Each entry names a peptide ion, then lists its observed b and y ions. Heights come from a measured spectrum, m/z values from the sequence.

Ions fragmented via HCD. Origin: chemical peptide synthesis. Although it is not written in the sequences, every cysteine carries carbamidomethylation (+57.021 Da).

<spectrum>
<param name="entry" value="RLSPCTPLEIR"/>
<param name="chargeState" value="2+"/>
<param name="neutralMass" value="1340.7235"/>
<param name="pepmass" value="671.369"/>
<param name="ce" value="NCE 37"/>
<mass>175.119 270.192 288.203 307.658 314.195 357.224 358.181 406.708 417.246 454.277 463.250 493.260 527.771 530.330 614.308 627.382 715.356 728.430 812.408 888.461 925.492 985.514 1054.535 1072.546 1167.619 1185.630</mass>
<int>44 4 100 1 1 7 2 4 2 1 1 4 1 1 6 13 22 5 1 4 10 15 47 14 4 11</int>
<label>"y1" "b2" "y2" "b5 2+" "y5 2+" "b3" "b6 2+" "b7 2+" "y3" "b4" "b8 2+" "y8 2+" "b9 2+" "y4" "b5" "y5" "b6" "y6" "b7" "y7" "b8" "y8" "b9" "y9" "b10" "y10"</label>
</spectrum>

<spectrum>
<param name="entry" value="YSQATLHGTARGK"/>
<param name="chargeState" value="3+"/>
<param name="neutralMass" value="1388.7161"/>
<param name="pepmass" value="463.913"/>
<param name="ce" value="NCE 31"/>
<mass>147.113 204.134 251.103 363.704 470.770 506.288 570.318 589.342 613.834 726.401 839.485</mass>
<int>13 4 11 18 12 37 21 24 100 19 5</int>
<label>"y1" "y2" "b2" "y7 2+" "y9 2+" "y10 2+" "y11 2+" "y6" "y12 2+" "y7" "y8"</label>
</spectrum>

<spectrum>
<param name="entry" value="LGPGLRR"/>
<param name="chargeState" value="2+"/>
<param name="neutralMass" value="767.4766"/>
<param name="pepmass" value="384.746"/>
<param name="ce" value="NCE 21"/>
<mass>171.113 175.119 299.693 325.187 328.204 331.220 438.271 501.326 594.372 598.378 655.400</mass>
<int>7 31 100 2 64 3 2 5 20 8 7</int>
<label>"b2" "y1" "y5 2+" "b4" "y6 2+" "y2" "b5" "y4" "b6" "y5" "y6"</label>
</spectrum>

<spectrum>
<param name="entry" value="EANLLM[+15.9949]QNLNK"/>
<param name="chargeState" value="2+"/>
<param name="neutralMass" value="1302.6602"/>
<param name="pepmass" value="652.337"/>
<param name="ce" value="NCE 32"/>
<mass>147.113 201.087 261.156 315.130 374.240 428.214 438.734 488.283 495.276 616.341 688.333 763.377 876.461 989.545 1043.519 1103.588 1174.625</mass>
<int>49 32 60 100 22 23 8 31 6 36 2 81 67 14 2 9 1</int>
<label>"y1" "b2" "y2" "b3" "y3" "b4" "y7 2+" "y4" "y8 2+" "y5" "b6" "y6" "y7" "y8" "b9" "y9" "y10"</label>
</spectrum>

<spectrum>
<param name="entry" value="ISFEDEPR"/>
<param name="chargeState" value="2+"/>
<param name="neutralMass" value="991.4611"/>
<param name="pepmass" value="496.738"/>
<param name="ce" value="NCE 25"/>
<mass>175.119 201.123 272.172 323.146 348.192 396.680 401.214 440.196 477.234 516.241 592.261 645.284 721.304 792.352 879.384</mass>
<int>2 46 21 1 1 39 9 7 3 32 1 41 1 100 96</int>
<label>"y1" "b2" "y2" "y5 2+" "b3" "y6 2+" "y3" "y7 2+" "b4" "y4" "b5" "y5" "b6" "y6" "y7"</label>
</spectrum>

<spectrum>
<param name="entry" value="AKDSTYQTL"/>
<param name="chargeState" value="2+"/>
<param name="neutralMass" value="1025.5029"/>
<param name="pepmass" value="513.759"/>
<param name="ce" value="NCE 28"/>
<mass>132.102 200.139 233.150 315.166 333.658 361.208 397.688 402.198 448.211 478.240 503.246 524.271 666.309 794.368 827.378 895.416 955.473</mass>
<int>64 34 100 15 4 7 5 6 8 6 16 2 21 43 1 17 6</int>
<label>"y1" "b2" "y2" "b3" "b6 2+" "y3" "b7 2+" "b4" "b8 2+" "y8 2+" "b5" "y4" "b6" "b7" "y7" "b8" "y8"</label>
</spectrum>

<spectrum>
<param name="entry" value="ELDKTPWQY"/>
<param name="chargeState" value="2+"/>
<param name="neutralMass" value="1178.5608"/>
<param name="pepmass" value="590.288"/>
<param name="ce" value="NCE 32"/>
<mass>182.081 243.134 310.140 342.682 358.161 435.721 486.256 496.219 499.751 587.304 593.272 684.356 694.320 822.414 870.436 937.441 998.494 1050.526</mass>
<int>100 18 43 1 4 2 15 9 7 34 57 12 15 12 25 43 5 3</int>
<label>"y1" "b2" "y2" "b6 2+" "b3" "b7 2+" "b4" "y3" "b8 2+" "b5" "y4" "b6" "y5" "y6" "b7" "y7" "b8" "y8"</label>
</spectrum>